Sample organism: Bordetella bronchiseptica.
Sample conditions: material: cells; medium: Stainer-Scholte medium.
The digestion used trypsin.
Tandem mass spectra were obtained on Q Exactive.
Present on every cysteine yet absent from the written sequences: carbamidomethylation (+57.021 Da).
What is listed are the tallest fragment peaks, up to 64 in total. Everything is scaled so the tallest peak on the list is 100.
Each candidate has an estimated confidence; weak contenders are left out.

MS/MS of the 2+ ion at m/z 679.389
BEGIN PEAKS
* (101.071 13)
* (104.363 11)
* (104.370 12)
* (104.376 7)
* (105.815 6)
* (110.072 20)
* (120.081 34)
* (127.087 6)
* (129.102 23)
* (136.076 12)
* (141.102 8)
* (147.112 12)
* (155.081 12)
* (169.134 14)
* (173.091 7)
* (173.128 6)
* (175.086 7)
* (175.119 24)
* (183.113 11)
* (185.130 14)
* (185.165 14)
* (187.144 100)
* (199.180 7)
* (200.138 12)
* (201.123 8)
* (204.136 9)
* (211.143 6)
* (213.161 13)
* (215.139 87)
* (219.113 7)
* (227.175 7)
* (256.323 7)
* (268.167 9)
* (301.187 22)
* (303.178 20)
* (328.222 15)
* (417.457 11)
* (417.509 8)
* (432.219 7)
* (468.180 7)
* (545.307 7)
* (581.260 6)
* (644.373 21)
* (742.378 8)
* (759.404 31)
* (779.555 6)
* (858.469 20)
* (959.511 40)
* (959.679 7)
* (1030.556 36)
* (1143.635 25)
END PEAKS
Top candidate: TLLATVDVIEQR, probability 0.99
Modifications: none
Formula: C59H104N16O20
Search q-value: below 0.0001
Organism: Bordetella bronchiseptica
Measured neutral mass: 1356.763 Da
Order taken from the database: T1-L2
Assignments: 175.119 is y1 | 303.178 is y2 | 432.219 is y3 | 545.307 is y4 | 644.373 is y5 | 759.404 is y6 | 858.469 is y7 | 959.511 is y8 | 1030.556 is y9 | 1143.635 is y10 | 215.139 is b2 | 328.222 is b3 | 742.378 is y6-NH3 | 187.144 is a2 | 155.081 is AT-H2O internal | 173.091 is AT internal | 173.128 is TV-CO internal | 183.113 is TV-H2O internal | 185.130 is LA internal | 185.165 is VI-CO internal | 199.180 is LL-CO internal | 201.123 is TV internal | 213.161 is VI internal | 227.175 is LL internal | 101.071 is imm(Q)